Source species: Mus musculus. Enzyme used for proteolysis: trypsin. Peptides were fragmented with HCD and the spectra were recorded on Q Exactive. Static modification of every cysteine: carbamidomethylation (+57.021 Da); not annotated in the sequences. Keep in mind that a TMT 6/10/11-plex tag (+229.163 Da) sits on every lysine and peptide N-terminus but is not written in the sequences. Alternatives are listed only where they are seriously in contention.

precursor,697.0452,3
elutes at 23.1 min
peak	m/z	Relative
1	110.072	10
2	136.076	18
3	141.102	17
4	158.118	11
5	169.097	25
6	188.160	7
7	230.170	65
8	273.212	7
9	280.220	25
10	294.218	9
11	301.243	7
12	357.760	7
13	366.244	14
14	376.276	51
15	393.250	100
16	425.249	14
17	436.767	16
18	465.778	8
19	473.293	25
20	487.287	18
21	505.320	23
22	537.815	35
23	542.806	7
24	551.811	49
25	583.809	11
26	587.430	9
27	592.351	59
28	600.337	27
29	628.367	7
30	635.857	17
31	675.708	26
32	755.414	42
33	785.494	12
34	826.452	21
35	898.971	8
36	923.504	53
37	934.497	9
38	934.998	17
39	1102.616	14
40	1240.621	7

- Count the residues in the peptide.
  It has 12 residues.

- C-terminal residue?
  Lysine (K).

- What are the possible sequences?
  KM(+15.99)DSTEPAYSEK
Confidence: 99%
Competing matches: -

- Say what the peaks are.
  immonium Y 136.076, tag ion 230.170, b1++ 294.218, y1 376.276, b3++ 425.249, y2 505.320, b6++ 583.809, b1 587.430, y3 592.351, parent-CH4SO+++ 675.708, y4 755.414, b3-CH4SO 785.494, y5 826.452, y6 923.504, b6-CH4SO 1102.616, y9 1240.621

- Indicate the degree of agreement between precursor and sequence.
  Taking 697.0412 as the calculated m/z, the error equals +5.7 ppm.

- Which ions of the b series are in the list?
  b1, b3 and b6.